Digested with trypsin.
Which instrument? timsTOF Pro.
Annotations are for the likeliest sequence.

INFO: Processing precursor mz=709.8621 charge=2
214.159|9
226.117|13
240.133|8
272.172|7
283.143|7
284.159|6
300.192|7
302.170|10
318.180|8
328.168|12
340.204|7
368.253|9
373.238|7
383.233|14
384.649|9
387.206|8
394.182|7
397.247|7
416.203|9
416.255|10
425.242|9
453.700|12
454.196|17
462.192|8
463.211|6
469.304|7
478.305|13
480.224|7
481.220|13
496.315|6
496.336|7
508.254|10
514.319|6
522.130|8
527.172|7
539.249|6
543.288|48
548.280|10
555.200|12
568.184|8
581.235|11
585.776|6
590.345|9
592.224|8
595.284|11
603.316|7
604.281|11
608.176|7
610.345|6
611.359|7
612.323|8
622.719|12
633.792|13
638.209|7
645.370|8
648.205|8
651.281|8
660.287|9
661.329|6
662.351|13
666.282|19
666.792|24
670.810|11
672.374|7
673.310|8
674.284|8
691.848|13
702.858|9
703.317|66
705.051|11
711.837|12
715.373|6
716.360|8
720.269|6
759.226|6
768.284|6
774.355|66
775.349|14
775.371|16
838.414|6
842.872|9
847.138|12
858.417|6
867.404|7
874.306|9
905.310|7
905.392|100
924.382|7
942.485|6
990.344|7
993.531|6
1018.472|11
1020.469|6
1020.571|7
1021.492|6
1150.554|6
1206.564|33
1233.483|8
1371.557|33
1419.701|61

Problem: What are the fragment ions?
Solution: [(318.180, "y_3"), (543.288, "y_5"), (703.317, "y_6"), (774.355, "y_7"), (905.392, "y_8"), (1018.472, "y_9"), (1206.564, "y_11"), (300.192, "b_3"), (514.319, "b_5"), (645.370, "b_6"), (383.233, "b_4-H2O"), (496.315, "b_5-H2O"), (858.417, "b_8-H2O"), (284.159, "int(IST-H2O)"), (302.170, "int(IST)")]

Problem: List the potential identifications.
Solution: VISTLMAC(cam)PQGNK
Chance of being right: 0.99